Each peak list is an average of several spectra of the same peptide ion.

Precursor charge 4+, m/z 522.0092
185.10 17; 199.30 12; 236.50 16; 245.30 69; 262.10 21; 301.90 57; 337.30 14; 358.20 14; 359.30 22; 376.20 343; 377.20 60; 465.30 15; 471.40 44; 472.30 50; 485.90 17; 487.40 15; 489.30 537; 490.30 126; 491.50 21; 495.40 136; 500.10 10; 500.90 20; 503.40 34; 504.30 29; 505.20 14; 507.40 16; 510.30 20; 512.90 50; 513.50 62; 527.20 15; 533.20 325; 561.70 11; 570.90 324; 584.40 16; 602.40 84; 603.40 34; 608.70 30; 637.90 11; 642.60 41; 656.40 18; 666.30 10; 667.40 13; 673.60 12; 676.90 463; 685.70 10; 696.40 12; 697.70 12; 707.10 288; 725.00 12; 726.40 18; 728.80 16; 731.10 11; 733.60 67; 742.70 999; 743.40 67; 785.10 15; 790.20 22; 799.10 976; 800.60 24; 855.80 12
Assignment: IFHTFHNPSSDEALINSR (prob. 0.99)
Formula: C92H137N27O29; Monoisotopic mass: 2084.0076 Da; Bonds covered: 5 of 17; Source protein: Protein sly1 (sly1, O74534); Stretches of unproven order: I1-E12, S17-R18
Interpreted peaks:
ion	m/z
y2+	262.10
y3+	376.20
y4+	489.30
y5+	602.40
y5++	301.90
b12++	707.10
b13++	742.70
b13+++	495.40
b14++	799.10
b14+++	533.20
b15+++	570.90
y4-NH3+	472.30
y3+ iso1	377.20
y4+ iso1	490.30
y5+ iso1	603.40

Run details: The sample under study is from Schizosaccharomyces pombe. The method of fragmentation was CID. Expect fragment mass errors of up to 0.5 m/z.